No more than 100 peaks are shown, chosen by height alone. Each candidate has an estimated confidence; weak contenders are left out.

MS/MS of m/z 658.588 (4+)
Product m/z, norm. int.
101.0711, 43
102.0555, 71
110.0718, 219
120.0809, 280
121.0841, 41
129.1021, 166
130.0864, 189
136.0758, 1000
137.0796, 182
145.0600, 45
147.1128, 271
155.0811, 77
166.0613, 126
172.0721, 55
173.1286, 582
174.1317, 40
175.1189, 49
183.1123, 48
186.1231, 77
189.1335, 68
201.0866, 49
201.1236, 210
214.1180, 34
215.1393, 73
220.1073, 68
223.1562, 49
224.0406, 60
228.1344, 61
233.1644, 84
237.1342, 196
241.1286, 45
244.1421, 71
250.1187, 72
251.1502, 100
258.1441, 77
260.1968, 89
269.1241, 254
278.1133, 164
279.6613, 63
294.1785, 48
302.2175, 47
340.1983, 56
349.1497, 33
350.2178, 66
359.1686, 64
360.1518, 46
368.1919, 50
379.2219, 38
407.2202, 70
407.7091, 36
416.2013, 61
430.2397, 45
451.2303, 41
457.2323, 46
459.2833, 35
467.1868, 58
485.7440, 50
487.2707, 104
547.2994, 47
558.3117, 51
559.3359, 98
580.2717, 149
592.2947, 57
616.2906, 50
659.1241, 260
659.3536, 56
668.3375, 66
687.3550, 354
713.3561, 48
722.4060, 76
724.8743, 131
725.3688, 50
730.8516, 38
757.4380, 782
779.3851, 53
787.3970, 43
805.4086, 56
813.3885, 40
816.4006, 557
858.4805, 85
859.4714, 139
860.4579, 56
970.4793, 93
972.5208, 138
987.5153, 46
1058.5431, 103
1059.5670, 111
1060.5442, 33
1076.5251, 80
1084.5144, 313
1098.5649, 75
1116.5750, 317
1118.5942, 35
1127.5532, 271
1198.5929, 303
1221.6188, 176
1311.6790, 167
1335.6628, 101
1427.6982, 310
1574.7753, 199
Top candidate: VHIHAEEPGNVLNYAQHYGELIK (99%)
Formula: C119H179N33O35 | Calculated monoisotopic mass: 2630.3241 Da | Share of listed intensity explained: 45% | Protein's organism: Bacillus subtilis | Precursor neutral mass: 2630.323 Da | Order not fixed by the main ion series: V1-H2, G19-L21
Labelled peaks: 101.0711: Q immonium, 102.0555: E immonium, 110.0718: H immonium, 129.1021: y1-H2O, 130.0864: y1-NH3, 136.0758: Y immonium, 137.0796: Y immonium isotope, 147.1128: y1, 237.1342: b2, 244.1421: b4²⁺, 260.1968: y2, 269.1241: internal PGN, 279.6613: b5²⁺, 349.1497: internal NYA, 350.2178: b3, 368.1919: internal PGNV, 430.2397: y7²⁺, 451.2303: internal IHAE, 457.2323: b8²⁺, 459.2833: a4, 467.1868: internal HAEE, 485.7440: b9²⁺, 487.2707: b4, 558.3117: b5, 559.3359: y5, 592.2947: b11²⁺, 668.3375: y11²⁺, 687.3550: b6, 722.4060: y6, 724.8743: y12²⁺, 787.3970: b14²⁺, 816.4006: b7, 859.4714: y7, 970.4793: b9, 987.5153: y8, 1058.5431: y9, 1084.5144: b10, 1221.6188: y10, 1335.6628: y11

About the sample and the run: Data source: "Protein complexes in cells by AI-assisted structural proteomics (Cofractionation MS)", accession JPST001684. In terms of species, the sample is from Bacillus subtilis subsp. subtilis str. 168. Recorded for this sample: strain: 168. The proteins underwent trypsin digestion. Instrument: Q Exactive.